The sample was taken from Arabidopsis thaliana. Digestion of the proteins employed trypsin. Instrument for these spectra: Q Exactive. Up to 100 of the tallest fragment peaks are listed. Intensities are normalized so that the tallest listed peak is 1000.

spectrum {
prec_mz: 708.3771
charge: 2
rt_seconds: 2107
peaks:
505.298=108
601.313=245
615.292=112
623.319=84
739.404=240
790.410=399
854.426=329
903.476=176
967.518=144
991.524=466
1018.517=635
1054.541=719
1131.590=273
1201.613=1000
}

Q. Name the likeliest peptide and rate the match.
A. TLFSLDSFEKTK
Match confidence: firm, 99%
Lower-ranked matches: none

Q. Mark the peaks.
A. 505.298 [y4]; 739.404 [y6]; 854.426 [y7]; 967.518 [y8]; 1054.541 [y9]; 1201.613 [y10]; 601.313 [y10++]

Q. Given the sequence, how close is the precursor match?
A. A theoretical m/z of 708.3745 puts the error at +3.7 ppm.

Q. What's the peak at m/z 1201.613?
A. Peak at m/z 1201.613, assigned y10: the last 10 residues (FSLDSFEKTK), charge 1+.